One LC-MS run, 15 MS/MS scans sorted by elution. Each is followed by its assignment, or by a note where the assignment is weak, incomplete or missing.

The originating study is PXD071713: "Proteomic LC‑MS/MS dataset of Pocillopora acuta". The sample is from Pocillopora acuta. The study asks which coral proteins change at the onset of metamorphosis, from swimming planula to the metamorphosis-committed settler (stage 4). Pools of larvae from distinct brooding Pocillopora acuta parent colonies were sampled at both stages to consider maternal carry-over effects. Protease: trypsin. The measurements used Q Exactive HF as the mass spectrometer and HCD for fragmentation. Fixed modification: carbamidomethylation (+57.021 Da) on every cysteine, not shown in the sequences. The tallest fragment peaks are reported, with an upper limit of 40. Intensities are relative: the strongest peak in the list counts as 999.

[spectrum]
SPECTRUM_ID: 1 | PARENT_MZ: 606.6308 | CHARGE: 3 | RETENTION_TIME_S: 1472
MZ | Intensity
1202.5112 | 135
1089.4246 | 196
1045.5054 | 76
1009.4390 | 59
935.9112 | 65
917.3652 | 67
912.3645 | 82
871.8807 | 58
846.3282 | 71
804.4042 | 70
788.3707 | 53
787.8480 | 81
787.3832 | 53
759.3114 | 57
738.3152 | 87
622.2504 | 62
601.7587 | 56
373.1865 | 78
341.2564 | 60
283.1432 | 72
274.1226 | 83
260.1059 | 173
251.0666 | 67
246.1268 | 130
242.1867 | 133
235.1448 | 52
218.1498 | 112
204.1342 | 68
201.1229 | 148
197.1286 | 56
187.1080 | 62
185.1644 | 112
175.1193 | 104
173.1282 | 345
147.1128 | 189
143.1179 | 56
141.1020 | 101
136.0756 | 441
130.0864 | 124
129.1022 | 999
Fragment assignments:
147.11: y1
218.15: y2
622.25: y5
759.31: y6
1089.42: y10
1202.51: y11
601.76: y11^2+
738.32: y13^2+
787.85: y14^2+
242.19: b2
341.26: b3
129.10: y1-H2O
130.09: y1-NH3
201.12: y2-NH3
Match: LKVCILGDASHCDEAK via the M+2 peak
Certainty: 0.99
Runners-up: none
Observed mass: 1816.871 Da (M+2 peak)

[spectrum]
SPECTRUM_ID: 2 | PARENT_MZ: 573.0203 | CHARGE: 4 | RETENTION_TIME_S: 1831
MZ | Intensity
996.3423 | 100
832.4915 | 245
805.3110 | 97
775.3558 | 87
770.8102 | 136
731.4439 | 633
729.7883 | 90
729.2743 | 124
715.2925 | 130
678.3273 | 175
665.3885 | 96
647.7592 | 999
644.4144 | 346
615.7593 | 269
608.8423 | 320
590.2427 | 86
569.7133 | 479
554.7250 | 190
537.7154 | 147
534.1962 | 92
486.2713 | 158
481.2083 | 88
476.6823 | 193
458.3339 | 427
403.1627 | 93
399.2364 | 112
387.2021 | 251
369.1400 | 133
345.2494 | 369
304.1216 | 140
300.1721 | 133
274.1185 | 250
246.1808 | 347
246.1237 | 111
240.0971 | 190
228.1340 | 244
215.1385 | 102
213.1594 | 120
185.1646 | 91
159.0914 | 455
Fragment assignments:
246.18: y2
345.25: y3
458.33: y4
644.41: y5
731.44: y6
832.49: y7
228.13: b3
481.21: b10^2+
554.73: b11^2+
590.24: b12^2+
647.76: b13^2+
770.81: b15-H2O^2+
185.16: internal-IV-CO
213.16: internal-IV
246.12: internal-SW-CO
274.12: internal-SW
300.17: internal-WI
387.20: internal-SWI
399.24: internal-WIV
486.27: internal-SWIV
159.09: Imm-W
Match: GVAASHDHEGM(+15.99)ADYTSWIVVK
Certainty: 0.75
Runners-up: none
Observed mass: 2288.052 Da

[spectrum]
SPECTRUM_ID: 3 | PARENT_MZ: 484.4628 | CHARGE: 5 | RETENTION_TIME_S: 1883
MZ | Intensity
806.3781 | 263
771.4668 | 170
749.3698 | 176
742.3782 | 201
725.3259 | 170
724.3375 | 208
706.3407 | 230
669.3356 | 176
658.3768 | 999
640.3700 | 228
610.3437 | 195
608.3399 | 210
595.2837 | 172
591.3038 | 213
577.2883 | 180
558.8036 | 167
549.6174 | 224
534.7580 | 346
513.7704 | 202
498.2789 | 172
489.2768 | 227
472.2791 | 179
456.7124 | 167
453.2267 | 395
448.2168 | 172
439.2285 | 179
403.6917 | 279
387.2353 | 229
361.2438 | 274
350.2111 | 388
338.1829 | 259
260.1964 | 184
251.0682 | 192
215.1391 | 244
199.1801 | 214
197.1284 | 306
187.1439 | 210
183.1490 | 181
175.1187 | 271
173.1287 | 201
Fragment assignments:
260.20: y2
361.24: y3
658.38: y6
771.47: y7
498.28: y9^2+
806.38: b8
403.69: b8^2+
453.23: b9^2+
534.76: b10^2+
591.30: b11^2+
549.62: b15^3+
472.28: y4-H2O
640.37: y6-H2O
489.28: y9-H2O^2+
187.14: internal-TL-CO
197.13: internal-TL-H2O
215.14: internal-TL
338.18: internal-LSH
Match: GVGPDKDHVYLQLSHLPAETLK via the M+1 peak
Certainty: 0.90
Runners-up: none
Observed mass: 2417.278 Da (M+1 peak)

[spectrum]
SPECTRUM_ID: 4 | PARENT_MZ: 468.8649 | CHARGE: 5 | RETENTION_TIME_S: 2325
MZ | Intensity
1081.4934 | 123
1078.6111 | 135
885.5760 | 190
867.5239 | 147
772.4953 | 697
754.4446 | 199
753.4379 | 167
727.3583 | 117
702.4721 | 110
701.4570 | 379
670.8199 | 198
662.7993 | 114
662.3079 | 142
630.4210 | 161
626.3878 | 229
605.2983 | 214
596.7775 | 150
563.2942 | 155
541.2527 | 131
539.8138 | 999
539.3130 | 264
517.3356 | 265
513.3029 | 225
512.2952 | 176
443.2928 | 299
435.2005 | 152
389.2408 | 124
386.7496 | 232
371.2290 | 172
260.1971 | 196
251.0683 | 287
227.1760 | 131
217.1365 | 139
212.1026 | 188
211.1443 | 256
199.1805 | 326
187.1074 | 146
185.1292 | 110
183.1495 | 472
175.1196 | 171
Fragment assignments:
260.20: y2
389.24: y3
517.34: y4
630.42: y5
701.46: y6
772.50: y7
386.75: y7^2+
885.58: y8
443.29: y8^2+
563.29: b5
605.30: b10^2+
670.82: b11^2+
727.36: b12^2+
371.23: y3-H2O
662.31: b11-NH3^2+
185.13: internal-IA
199.18: internal-II-CO
227.18: internal-II
435.20: internal-PAEH
Match: KPAEHPKYEEMIIAAIKELK via the M+2 peak
Certainty: 0.99
Runners-up: none
Observed mass: 2339.288 Da (M+2 peak)

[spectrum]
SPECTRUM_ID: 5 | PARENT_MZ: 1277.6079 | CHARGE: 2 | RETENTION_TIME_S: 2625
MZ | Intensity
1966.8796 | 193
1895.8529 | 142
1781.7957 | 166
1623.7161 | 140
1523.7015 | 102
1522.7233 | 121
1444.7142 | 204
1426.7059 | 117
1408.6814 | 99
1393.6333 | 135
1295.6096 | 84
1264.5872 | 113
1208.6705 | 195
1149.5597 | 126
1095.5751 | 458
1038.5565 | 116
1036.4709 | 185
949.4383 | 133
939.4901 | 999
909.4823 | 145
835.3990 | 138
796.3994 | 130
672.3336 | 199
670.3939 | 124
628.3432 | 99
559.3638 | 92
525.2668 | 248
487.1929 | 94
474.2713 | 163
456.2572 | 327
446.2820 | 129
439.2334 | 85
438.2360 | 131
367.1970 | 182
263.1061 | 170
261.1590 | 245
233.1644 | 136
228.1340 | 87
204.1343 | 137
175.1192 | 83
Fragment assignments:
204.13: y2
367.20: y3
438.24: y4
525.27: y5
672.33: y6
835.40: y7
949.44: y8
1036.47: y9
1149.56: y10
1264.59: y11
1393.63: y12
1623.72: y14
1781.80: y16
1895.85: y17
1966.88: y18
261.16: b2
474.27: b5
456.26: b5-H2O
233.16: a2
228.13: internal-GGI
Match: IFVGGIANGTTEEDLSNYFSAYGK via the M+1 peak
Certainty: 0.95
Runners-up: none
Observed mass: 2553.201 Da (M+1 peak)

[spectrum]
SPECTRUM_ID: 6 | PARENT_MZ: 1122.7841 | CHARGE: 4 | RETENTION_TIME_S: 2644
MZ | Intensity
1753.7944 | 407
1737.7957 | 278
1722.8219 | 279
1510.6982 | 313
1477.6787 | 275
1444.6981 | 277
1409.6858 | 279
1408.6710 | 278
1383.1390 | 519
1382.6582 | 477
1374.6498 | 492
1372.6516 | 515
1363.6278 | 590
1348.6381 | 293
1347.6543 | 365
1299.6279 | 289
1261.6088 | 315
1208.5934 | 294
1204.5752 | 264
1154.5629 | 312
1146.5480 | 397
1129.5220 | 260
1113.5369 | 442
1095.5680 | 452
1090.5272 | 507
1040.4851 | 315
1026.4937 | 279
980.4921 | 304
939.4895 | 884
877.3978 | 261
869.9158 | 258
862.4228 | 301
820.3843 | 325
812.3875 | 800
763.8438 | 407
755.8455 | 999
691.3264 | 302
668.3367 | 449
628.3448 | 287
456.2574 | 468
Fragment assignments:
1129.52: y9
1363.63: y11
1477.68: y12
1753.79: y14
877.40: y14^2+
1090.53: y18^2+
1154.56: y19^2+
1261.61: y21^2+
1382.66: y23^2+
668.34: b6
691.33: b12^2+
1510.70: b13
755.85: b13^2+
812.39: b14^2+
1722.82: b15
1040.49: b18^2+
1299.63: y11-CH4SO
Match: DVTSHKPQMDELELVNQDVQEALIFENPHTEYTM(+15.99)EALR via the M+2 peak
Certainty: 0.75
Runners-up: DVTSHKPQMDELELVNQDVQ(+0.98)EALIFENPHTEYTM(+15.99)EALR via the M+1 peak - 0.05
Observed mass: 4487.107 Da (M+2 peak)

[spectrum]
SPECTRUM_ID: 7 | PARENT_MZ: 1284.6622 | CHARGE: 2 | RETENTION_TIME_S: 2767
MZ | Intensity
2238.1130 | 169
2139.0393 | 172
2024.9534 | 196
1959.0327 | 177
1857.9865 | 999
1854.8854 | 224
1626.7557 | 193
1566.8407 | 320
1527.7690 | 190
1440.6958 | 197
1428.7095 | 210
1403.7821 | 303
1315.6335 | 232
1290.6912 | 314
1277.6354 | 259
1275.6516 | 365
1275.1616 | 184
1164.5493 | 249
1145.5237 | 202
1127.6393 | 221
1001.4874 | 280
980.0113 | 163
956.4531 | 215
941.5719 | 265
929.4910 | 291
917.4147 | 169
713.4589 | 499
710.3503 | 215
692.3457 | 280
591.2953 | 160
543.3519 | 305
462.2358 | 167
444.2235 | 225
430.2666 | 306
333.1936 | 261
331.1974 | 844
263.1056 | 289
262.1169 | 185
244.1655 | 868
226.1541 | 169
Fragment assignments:
244.17: y2
331.20: y3
430.27: y4
543.35: y5
713.46: y7
941.57: y9
1127.64: y11
1290.69: y12
1403.78: y13
1566.84: y14
1857.99: y17
929.49: y17^2+
1959.03: y18
980.01: y18^2+
262.12: b3
462.24: b5
710.35: b7
1001.49: b10
1164.55: b11
1277.64: b12
1440.70: b13
1626.76: b15
1854.89: b17
956.45: b18^2+
2024.95: b19
226.15: y2-H2O
444.22: b5-H2O
591.30: b6-H2O
692.35: b7-H2O
1275.16: prec-H2O^2+
1275.65: prec-NH3^2+
Match: FGGVTFTPGHYLYADLDGIIVSPK via the M+1 peak
Certainty: 0.99
Runners-up: none
Observed mass: 2567.310 Da (M+1 peak)

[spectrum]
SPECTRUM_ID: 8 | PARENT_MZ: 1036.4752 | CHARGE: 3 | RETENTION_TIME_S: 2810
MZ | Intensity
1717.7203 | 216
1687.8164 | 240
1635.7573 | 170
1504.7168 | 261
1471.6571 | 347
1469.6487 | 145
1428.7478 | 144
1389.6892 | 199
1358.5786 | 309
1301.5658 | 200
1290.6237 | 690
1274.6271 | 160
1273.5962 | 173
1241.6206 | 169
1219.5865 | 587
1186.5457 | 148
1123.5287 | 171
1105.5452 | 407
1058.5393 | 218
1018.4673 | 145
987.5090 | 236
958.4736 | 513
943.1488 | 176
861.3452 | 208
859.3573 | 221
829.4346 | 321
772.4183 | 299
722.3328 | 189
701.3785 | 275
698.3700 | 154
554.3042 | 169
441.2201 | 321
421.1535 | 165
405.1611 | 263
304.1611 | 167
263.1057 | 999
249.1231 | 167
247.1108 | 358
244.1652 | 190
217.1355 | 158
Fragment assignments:
304.16: y2
441.22: y3
554.30: y4
701.38: y5
829.43: y6
958.47: y7
1105.55: y8
1219.59: y9
1290.62: y10
1389.69: y11
1504.72: y12
1635.76: y13
1123.53: y19^2+
249.12: b2
1358.58: b12
1471.66: b13
1717.72: b15
859.36: b15^2+
1273.60: y10-NH3
Match: FTVDCTHPVEDGIMDVANFEQFLHER via the M+1 peak
Certainty: 0.99
Runners-up: none
Observed mass: 3106.404 Da (M+1 peak)

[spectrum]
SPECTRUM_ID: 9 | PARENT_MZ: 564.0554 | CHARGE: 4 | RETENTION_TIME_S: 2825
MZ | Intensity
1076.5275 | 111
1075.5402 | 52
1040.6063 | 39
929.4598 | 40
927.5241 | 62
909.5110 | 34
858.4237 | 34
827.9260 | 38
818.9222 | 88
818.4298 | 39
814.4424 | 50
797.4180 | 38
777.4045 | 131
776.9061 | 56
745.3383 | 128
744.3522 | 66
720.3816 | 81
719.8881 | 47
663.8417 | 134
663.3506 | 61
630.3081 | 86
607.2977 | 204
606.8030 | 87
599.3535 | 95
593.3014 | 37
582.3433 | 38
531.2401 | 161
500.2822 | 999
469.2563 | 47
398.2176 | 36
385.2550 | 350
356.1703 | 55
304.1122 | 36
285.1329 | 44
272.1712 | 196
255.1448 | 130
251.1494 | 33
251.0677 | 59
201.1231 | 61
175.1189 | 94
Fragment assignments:
175.12: y1
272.17: y2
385.26: y3
500.28: y4
599.35: y5
814.44: y7
927.52: y8
1040.61: y9
531.24: b5
630.31: b6
745.34: b7
858.42: b8
929.46: b9
1076.53: b10
607.30: b11^2+
663.84: b12^2+
720.38: b13^2+
777.40: b14^2+
827.93: b15^2+
255.14: y2-NH3
797.42: y7-NH3
909.51: y8-H2O
818.92: b15-H2O^2+
201.12: internal-TV
251.15: internal-HI
285.13: internal-FH
356.17: internal-AFH
398.22: internal-FHI
469.26: internal-LAFH
Match: KSDEAVN(+0.98)LAFHILNTVDIPR
Certainty: 0.95
Runners-up: none
Observed mass: 2252.192 Da

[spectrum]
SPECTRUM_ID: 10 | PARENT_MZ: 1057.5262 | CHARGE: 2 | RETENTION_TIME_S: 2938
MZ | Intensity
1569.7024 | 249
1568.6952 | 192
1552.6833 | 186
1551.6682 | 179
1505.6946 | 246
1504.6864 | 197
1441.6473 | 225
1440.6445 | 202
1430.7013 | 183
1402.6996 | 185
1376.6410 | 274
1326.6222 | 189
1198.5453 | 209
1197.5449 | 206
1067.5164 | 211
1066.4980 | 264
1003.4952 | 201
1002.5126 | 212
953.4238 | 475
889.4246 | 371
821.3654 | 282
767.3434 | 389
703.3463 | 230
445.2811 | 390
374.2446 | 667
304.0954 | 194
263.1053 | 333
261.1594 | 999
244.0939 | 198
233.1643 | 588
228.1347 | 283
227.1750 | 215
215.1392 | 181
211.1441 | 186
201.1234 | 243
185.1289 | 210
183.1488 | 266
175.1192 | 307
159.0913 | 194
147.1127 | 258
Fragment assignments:
147.11: y1
767.34: y6
953.42: y7
1066.50: y8
1197.54: y9
1440.64: y11
1568.70: y12
261.16: b2
374.24: b3
445.28: b4
703.35: y6-CH4SO
889.42: y7-CH4SO
1002.51: y8-CH4SO
1376.64: y11-CH4SO
1504.69: y12-CH4SO
1551.67: y12-NH3
233.16: a2
185.13: internal-LA
227.18: internal-LL
228.13: internal-VQ
244.09: internal-QD
159.09: Imm-W
1198.55: y9 iso1
1441.65: y11 iso1
1505.69: y12-CH4SO iso1
1552.68: y12-NH3 iso1
1569.70: y12 iso1
Match: FLLAVQDQMLWMNDM(+15.99)LK via the M+2 peak
Certainty: 0.60
Runners-up: FLLAVQDQMLWM(+15.99)NDMLK via the M+2 peak - 0.40
Observed mass: 2113.038 Da (M+2 peak)

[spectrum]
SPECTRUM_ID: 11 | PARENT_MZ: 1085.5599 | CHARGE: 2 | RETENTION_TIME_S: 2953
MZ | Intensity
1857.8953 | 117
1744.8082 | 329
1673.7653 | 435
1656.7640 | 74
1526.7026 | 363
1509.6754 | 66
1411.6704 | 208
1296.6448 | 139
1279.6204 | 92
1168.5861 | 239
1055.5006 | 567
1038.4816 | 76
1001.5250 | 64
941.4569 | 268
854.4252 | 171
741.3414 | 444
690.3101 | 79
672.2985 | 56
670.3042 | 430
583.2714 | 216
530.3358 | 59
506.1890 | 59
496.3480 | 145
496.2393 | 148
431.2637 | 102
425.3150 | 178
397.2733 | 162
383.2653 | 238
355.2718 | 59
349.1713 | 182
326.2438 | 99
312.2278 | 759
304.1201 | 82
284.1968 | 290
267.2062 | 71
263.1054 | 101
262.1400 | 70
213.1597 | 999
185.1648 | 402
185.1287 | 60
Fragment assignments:
262.14: y2
349.17: y3
496.24: y4
583.27: y5
670.30: y6
741.34: y7
854.43: y8
941.46: y9
1055.50: y10
1168.59: y11
1296.64: y12
1411.67: y13
1526.70: y14
1673.77: y15
1744.81: y16
1857.90: y17
213.16: b2
312.23: b3
425.32: b4
496.35: b5
1001.53: b9
1038.48: y10-NH3
1279.62: y12-NH3
1509.68: y14-NH3
185.16: a2
185.13: internal-LA
284.20: internal-VLA
326.24: internal-IVL
431.26: internal-VLAF
506.19: internal-FDDQ
Match: VIVLAFDDQINSLASSFSDK via the M+1 peak
Certainty: 0.99
Runners-up: none
Observed mass: 2169.105 Da (M+1 peak)

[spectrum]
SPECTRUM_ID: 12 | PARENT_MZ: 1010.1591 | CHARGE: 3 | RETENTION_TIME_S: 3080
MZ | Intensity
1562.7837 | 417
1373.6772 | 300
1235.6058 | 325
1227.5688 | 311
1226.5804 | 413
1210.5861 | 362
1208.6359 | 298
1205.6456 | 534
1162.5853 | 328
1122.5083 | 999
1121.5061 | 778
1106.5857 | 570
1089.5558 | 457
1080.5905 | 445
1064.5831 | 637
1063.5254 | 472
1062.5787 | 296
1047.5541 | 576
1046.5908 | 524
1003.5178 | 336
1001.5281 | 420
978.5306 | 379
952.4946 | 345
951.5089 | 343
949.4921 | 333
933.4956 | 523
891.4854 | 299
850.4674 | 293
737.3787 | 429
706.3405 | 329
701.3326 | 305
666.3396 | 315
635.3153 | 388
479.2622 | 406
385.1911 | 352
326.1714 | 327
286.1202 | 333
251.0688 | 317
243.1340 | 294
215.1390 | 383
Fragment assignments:
635.32: y6
1063.53: y10
1226.58: y11
666.34: b6
737.38: b7
850.47: b8
951.51: b9
1064.58: b10
933.50: b9-H2O
1046.59: b10-H2O
1047.55: b10-NH3
286.12: internal-PGM
385.19: internal-PGMV
Match: HAMNVLALTLPGMVSTYYGEEIGM(+15.99)LNGK via the M+3 peak
Certainty: 0.90
Runners-up: none
Observed mass: 3027.455 Da (M+3 peak)

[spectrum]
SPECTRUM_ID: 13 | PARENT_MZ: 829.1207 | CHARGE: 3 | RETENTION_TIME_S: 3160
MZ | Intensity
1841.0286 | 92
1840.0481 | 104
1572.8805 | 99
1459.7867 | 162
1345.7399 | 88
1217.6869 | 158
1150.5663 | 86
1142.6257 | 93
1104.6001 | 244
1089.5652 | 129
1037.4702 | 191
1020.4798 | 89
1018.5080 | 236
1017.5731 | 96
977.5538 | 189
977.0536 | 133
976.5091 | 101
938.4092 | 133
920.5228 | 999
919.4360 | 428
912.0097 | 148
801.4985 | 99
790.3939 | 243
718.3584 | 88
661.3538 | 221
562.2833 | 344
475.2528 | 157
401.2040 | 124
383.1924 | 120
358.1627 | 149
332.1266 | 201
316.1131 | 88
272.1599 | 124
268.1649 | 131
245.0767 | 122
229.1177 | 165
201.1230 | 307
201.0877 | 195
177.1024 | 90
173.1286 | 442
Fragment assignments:
801.50: y7
1017.57: y9
1104.60: y10
1217.69: y11
1345.74: y12
1459.79: y13
1572.88: y14
1840.05: y17
920.52: y17^2+
977.05: y18^2+
1142.63: y21^2+
201.12: b2
272.16: b3
401.20: b4
912.01: y17-NH3^2+
383.19: b4-H2O
173.13: a2
201.09: internal-AE
268.16: internal-LPG
332.13: internal-AEM
977.55: y18^2+ iso1
Match: SIAEMLPGILNQLSSEGLTNLRK via the M+1 peak
Certainty: 0.99
Runners-up: none
Observed mass: 2484.340 Da (M+1 peak)

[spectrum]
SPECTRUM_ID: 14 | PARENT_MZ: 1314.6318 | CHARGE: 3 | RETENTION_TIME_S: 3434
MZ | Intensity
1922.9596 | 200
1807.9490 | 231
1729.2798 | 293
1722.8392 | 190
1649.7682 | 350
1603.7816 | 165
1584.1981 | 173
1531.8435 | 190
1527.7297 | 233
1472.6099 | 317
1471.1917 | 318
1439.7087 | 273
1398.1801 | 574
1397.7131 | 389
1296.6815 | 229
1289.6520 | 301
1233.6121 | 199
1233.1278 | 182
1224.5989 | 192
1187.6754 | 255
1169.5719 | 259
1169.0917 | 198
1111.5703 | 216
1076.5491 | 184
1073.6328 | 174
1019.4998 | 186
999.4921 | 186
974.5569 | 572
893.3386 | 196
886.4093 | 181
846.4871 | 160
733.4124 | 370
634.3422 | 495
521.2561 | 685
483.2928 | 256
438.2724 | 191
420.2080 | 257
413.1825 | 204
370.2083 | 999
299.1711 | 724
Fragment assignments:
420.21: y4
521.26: y5
634.34: y6
733.41: y7
846.49: y8
974.56: y10
1073.63: y11
1187.68: y12
1531.84: y15
1807.95: y17
1922.96: y18
1019.50: y19^2+
1111.57: y21^2+
1169.09: y22^2+
1233.13: y23^2+
1289.65: y24^2+
1471.19: y27^2+
1527.73: y28^2+
1729.28: y31^2+
299.17: b3
370.21: b4
483.29: b5
886.41: b8
999.49: b9
1224.60: y23-NH3^2+
Match: ALNALCDQLM(+15.99)SELQDALDDFETDKNVGAIVITGSEK via the M+2 peak
Certainty: 0.90
Runners-up: ALNALCDQLM(+15.99)SELQ(+0.98)DALDDFETDKNVGAIVITGSEK via the M+1 peak - 0.05
Observed mass: 3940.874 Da (M+2 peak)

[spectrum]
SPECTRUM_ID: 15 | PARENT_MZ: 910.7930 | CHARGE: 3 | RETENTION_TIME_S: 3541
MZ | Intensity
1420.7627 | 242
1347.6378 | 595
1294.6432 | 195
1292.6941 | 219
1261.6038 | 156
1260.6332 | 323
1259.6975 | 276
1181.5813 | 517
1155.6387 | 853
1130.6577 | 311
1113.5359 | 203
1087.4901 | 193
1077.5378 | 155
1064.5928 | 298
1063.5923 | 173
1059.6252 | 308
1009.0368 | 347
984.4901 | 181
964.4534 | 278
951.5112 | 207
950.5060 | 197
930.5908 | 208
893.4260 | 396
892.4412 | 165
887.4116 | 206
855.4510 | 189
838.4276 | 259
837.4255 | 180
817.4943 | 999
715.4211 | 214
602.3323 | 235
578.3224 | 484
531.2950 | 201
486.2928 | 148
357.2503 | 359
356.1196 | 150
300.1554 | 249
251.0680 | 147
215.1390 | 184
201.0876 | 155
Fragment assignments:
357.25: y3
486.29: y4
1181.58: y10
215.14: b2
984.49: y17-H2O^2+
838.43: b8-H2O
Match: TINGEDILFAMQTLGFDNYVEPLK via the M+2 peak
Certainty: 0.60
Runners-up: none
Observed mass: 2729.357 Da (M+2 peak)